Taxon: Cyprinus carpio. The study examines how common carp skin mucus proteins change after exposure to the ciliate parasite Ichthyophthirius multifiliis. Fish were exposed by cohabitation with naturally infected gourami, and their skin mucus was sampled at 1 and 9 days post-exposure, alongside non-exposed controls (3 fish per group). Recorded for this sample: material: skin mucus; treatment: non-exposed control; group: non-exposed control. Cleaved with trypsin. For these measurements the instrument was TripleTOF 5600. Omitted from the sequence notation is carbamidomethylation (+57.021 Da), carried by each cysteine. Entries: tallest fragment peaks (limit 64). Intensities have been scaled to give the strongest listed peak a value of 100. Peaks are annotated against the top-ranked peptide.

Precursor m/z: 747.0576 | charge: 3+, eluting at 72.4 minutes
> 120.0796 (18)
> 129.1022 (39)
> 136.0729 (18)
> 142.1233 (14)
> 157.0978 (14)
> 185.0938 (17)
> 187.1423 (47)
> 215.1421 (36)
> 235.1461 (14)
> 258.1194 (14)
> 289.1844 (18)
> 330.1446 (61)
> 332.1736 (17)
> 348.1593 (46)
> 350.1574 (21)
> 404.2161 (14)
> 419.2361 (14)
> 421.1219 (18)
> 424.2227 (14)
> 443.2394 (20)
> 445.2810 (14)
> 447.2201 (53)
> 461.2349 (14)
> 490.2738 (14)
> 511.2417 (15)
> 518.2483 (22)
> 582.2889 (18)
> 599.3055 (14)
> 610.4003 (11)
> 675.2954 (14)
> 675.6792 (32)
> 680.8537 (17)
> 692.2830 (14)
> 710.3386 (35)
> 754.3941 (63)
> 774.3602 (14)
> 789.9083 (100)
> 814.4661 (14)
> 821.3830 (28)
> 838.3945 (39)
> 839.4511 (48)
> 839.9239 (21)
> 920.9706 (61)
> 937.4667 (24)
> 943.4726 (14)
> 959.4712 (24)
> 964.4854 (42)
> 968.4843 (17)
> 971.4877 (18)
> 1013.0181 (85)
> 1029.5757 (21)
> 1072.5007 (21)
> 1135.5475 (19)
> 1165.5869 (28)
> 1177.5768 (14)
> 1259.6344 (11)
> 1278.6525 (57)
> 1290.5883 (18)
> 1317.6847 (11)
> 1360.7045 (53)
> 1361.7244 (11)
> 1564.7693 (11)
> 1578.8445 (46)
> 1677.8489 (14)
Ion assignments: 289.1844 y3 +AAK, 404.2161 y4 +D, 461.2349 y5 +G, 1029.5757 y10, 1259.6344 y12 +TE, 1360.7045 y13 +T, 680.8537 y13^2, 754.3941 y14^2 +F, 789.9083 y15^2 +A, 1677.8489 y16 +V, 839.4511 y16^2, 920.9706 y17^2 +Y, 964.4854 y18^2 +S, 1013.0181 y19^2 +P, 675.6792 y19^3, 215.1421 b2 +IT, 129.1022 y1-H2O, 187.1423 a2, 447.2201 int(PSYV), 120.0796 Imm-F, 136.0729 Imm-Y
Peptide: ITPSYVAFTTEGERLIGDAAK
Posterior probability: 0.99
Not ruled out: none in contention
Modified residues: none
Molecular formula: C100H159N25O33
Precursor mass error: -1.0 ppm
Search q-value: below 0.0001
Neutral mass: 2238.151 Da